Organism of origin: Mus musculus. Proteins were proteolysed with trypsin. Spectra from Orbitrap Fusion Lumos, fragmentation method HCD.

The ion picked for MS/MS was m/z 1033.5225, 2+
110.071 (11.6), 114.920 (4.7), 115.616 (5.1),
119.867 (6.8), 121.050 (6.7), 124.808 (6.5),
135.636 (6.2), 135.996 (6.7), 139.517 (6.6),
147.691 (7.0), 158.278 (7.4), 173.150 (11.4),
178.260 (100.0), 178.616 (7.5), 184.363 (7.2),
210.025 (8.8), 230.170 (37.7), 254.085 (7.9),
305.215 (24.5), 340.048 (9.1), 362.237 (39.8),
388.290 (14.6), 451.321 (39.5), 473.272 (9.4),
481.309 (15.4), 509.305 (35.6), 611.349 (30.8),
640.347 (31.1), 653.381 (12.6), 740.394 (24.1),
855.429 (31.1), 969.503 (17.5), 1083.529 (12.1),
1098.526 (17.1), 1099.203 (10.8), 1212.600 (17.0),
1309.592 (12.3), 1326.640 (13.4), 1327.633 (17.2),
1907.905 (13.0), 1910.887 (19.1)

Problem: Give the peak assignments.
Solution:
m/z 451.321: y1
m/z 611.349: y2
m/z 740.394: y3
m/z 1083.529: y6
m/z 362.237: b1
m/z 509.305: b2
m/z 640.347: b3
m/z 855.429: b5
m/z 1098.526: b8
m/z 1326.640: b10
m/z 1309.592: b10-NH3
m/z 481.309: a2
m/z 305.215: whole tag
m/z 1327.633: b10 M+1

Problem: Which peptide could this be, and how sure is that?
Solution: (+304.21)-GFMTNGADIDEC(+57.02)K(+304.21)
Reliability: probable

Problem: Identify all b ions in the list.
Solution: b1, b2, b3, b5, b8 and b10.

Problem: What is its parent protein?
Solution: Fibrillin-1 (Fbn1, Q61554), residues 2397 to 2409.

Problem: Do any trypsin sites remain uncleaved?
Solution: Count: 0.

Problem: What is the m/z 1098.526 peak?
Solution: That's b8 at m/z 1098.526, in other words the first 8 residues (GFMTNGAD), charge 1+.